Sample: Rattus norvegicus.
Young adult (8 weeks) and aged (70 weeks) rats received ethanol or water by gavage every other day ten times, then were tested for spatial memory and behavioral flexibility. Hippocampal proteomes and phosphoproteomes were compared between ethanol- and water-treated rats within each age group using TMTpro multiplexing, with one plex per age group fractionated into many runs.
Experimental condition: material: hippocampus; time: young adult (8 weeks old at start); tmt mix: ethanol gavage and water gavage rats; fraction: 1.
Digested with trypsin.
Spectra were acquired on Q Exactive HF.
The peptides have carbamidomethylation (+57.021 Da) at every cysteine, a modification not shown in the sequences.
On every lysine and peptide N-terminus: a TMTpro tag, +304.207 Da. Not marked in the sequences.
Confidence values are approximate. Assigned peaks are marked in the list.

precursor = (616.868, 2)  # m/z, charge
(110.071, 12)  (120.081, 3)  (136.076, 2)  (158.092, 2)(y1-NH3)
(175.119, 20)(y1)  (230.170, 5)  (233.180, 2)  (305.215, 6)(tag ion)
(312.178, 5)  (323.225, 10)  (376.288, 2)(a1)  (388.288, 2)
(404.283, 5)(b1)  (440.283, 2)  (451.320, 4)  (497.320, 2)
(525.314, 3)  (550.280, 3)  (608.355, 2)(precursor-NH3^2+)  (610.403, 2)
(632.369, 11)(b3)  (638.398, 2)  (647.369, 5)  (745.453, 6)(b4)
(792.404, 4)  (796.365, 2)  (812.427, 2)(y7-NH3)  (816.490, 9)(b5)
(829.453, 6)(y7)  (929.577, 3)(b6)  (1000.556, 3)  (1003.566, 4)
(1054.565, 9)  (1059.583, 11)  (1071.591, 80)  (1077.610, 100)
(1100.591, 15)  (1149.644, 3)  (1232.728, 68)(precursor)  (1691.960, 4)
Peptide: VNNLALER
Conf.: 99%
Runners-up: none found
Modifications: only the fixed ones
Elemental formula: C47[13C]7H94N14[15N]2O16
Calculated monoisotopic mass: 1231.7209 Da
Share of listed intensity explained: 32%
Bond coverage: 6 of 7
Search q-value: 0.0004
Order not shown by the fragments: none